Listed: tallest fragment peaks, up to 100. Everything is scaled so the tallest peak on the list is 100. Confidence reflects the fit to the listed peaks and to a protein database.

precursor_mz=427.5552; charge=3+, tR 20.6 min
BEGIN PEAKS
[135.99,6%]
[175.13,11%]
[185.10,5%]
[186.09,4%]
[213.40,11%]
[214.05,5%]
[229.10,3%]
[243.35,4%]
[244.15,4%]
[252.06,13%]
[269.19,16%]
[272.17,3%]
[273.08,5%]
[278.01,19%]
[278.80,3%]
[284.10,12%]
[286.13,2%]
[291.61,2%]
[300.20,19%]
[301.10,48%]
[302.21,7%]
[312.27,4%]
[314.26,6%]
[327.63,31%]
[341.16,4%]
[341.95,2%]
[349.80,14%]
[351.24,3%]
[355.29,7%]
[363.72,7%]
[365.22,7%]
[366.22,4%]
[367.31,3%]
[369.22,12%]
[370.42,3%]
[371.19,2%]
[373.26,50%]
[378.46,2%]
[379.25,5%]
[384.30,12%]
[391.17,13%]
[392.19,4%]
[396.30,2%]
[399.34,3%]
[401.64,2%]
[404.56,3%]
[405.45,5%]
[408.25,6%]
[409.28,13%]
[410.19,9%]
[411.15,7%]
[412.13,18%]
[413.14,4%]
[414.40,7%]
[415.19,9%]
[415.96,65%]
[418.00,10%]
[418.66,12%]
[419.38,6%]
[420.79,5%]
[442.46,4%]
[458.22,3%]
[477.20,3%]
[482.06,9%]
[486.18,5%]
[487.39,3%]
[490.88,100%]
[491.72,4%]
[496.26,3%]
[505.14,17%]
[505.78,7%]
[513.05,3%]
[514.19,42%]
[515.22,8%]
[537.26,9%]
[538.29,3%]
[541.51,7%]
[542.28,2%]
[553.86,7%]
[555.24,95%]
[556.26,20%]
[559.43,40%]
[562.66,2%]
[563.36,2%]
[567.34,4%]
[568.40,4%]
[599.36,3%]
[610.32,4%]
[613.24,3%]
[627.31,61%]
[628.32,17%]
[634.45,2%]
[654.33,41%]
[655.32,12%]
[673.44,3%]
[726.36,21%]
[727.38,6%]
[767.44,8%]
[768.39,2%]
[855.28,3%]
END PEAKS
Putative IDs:
1. YHNVLVEGH[Carbamidomethyl]R, 0.70
2. YHNVLVE[Carbamidomethyl]GHR, 0.20
Precursor neutral mass: 1279.644 Da
Marked peaks (first sequence): 175.13 y1, 273.08 a2, 301.10 b2, 327.63 y5(2+), 369.22 y2, 370.42 y2 isotope, 373.26 y9(3+), 384.30 y6(2+), 415.19 b3, 490.88 y8(2+), 514.19 b4, 515.22 b4 isotope, 537.26 y4-18, 555.24 y4, 556.26 y4 isotope, 559.43 y9(2+), 627.31 b5, 628.32 b5 isotope, 654.33 y5, 655.32 y5 isotope, 726.36 b6, 727.38 b6 isotope, 767.44 y6, 768.39 y6 isotope

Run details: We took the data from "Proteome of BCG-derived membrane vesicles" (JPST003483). Species of origin: Mycobacterium tuberculosis variant bovis BCG. Vesicle proteins (10 µg) separated by 12% SDS-PAGE, Coomassie stained, 4 gel pieces per lane excised, reduced, alkylated, trypsin in-gel digested; nanoLC-MS/MS on Orbitrap Velos Pro with Advance UHPLC. The sample: strain: BCG; material: membrane vesicles; extract: SDS-PAGE in-gel tryptic digest. Protein digestion was performed with trypsin. The experiment used LTQ Orbitrap Velos Pro as its mass spectrometer. Low-resolution MS/MS; allow 0.5 m/z on fragment masses.